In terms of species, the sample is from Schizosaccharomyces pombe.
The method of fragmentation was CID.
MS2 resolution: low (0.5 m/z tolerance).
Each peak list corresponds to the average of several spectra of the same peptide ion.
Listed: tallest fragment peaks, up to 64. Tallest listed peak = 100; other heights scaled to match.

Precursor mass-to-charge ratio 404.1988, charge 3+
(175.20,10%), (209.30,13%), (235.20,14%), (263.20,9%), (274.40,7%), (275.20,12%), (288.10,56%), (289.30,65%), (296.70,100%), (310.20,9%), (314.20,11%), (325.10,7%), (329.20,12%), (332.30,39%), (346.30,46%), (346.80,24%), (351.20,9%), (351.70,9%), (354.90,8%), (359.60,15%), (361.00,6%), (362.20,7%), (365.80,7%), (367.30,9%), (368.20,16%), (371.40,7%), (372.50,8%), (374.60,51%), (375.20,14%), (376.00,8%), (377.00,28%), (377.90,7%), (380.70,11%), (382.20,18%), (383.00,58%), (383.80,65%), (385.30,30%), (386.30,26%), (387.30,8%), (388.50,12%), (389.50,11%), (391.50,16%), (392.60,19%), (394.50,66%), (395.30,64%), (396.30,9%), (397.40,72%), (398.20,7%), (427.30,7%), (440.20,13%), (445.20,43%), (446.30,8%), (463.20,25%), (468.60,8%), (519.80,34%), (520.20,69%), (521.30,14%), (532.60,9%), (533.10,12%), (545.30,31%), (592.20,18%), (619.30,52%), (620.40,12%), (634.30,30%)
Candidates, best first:
1. HHGIM(ox)VGMGQK	0.99
Modified residues: oxidation on M5
Monoisotopic mass: 1209.5747 Da
Matched intensity: 40%
Bond coverage: 6 of 10
Order taken from the database: H1-I4, Q10-K11
Ion assignments:
(175.20,10%) = ?, (209.30,13%) = ?, (235.20,14%) = ?, (263.20,9%) = ?, (274.40,7%) = ?, (275.20,12%) = y2, (288.10,56%) = ?, (289.30,65%) = ?, (296.70,100%) = b5^2, (310.20,9%) = y6^2, (314.20,11%) = y3-H2O or b3-H2O, (325.10,7%) = ?, (329.20,12%) = ?, (332.30,39%) = y3, (346.30,46%) = b6^2, (346.80,24%) = ?, (351.20,9%) = ?, (351.70,9%) = ?, (354.90,8%) = ?, (359.60,15%) = ?, (361.00,6%) = ?, (362.20,7%) = ?, (365.80,7%) = b7-H2O^2, (367.30,9%) = ?, (368.20,16%) = ?, (371.40,7%) = ?, (372.50,8%) = ?, (374.60,51%) = b7^2, (375.20,14%) = ?, (376.00,8%) = ?, (377.00,28%) = ?, (377.90,7%) = ?, (380.70,11%) = ?, (382.20,18%) = ?, (383.00,58%) = ?, (383.80,65%) = y7^2, (385.30,30%) = ?, (386.30,26%) = ?, (387.30,8%) = ?, (388.50,12%) = ?, (389.50,11%) = ?, (391.50,16%) = ?, (392.60,19%) = ?, (394.50,66%) = ?, (395.30,64%) = ?, (396.30,9%) = ?, (397.40,72%) = ?, (398.20,7%) = ?, (427.30,7%) = ?, (440.20,13%) = y8^2 or b8^2, (445.20,43%) = b4, (446.30,8%) = b4 13C, (463.20,25%) = y4, (468.60,8%) = b9^2 or y9^2, (519.80,34%) = ?, (520.20,69%) = y5, (521.30,14%) = y5 13C, (532.60,9%) = ?, (533.10,12%) = ?, (545.30,31%) = ?, (592.20,18%) = b5, (619.30,52%) = y6, (620.40,12%) = y6 13C, (634.30,30%) = ?